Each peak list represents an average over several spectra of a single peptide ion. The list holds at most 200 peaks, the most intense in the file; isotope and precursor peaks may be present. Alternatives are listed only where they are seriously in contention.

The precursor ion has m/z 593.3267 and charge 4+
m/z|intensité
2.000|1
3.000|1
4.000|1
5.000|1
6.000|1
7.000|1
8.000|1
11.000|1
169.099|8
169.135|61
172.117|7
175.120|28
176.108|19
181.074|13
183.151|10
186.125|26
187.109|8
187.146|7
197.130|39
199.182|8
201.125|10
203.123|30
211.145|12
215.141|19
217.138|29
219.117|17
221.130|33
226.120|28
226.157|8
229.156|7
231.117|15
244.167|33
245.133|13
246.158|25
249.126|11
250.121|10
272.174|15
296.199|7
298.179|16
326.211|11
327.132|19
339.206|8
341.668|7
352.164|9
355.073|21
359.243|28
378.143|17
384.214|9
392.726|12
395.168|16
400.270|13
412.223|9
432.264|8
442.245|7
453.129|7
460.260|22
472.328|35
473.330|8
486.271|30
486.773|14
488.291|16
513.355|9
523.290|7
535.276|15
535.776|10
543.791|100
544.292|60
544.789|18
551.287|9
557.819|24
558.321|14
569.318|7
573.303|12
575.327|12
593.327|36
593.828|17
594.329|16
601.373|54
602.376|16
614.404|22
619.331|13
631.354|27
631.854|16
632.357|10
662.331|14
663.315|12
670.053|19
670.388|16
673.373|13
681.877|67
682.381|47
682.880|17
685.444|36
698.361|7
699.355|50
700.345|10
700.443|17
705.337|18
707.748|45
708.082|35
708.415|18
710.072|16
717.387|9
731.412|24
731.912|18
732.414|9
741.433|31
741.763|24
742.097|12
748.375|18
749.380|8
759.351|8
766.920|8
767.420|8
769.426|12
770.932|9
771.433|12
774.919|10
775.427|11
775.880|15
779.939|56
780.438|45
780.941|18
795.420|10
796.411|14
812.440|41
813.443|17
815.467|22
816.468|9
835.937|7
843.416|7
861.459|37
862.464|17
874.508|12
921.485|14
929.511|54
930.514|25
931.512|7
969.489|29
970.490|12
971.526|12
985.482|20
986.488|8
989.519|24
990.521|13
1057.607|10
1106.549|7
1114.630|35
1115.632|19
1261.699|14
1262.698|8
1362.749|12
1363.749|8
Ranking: {"MLKPDNLPVTFGKNDVEIIAR": "99%"}
Modified residues: none | Intensity explained: 40% | Backbone bonds with an ion: 16 of 20 | Protein: ADP-ribose pyrophosphatase (nudF, Q93K97) | Position in protein: 1-21 | Species: Escherichia coli | Residues the ladder does not order: M1-L2, K3-N6
Identified fragments: 175.120 y1, 217.138 a2, 245.133 b2, 246.158 y2, 298.179 int. PVT, 327.132 int. PDN, 341.668 b6-NH3^2, 359.243 y3, 472.328 y4, 473.330 y4 13C, 557.819 y10^2, 558.321 y10^2 13C, 593.327 p^4, 601.373 y5, 602.376 y5 13C, 631.354 y11^2, 631.854 y11^2 13C, 632.357 y11^2 13C2, 681.877 y12^2, 682.381 y12^2 13C, 682.880 y12^2 13C2, 699.355 b6, 700.443 y6, 731.412 y13^2, 731.912 y13^2 13C, 732.414 y13^2 13C2, 769.426 b14-H2O^2, 770.932 y14-H2O^2, 771.433 y14-H2O^2 13C, 779.939 y14^2, 780.438 y14^2 13C, 780.941 y14^2 13C2, 795.420 b7-NH3, 812.440 b7, 813.443 b7 13C, 815.467 y7, 816.468 y7 13C, 835.937 b15^2, 929.511 y8, 930.514 y8 13C, 931.512 y8 13C2, 1057.607 y9, 1114.630 y10, 1115.632 y10 13C, 1261.699 y11, 1262.698 y11 13C, 1362.749 y12, 1363.749 y12 13C

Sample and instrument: Sample source (organism): Escherichia coli. Ion dissociation was performed by HCD.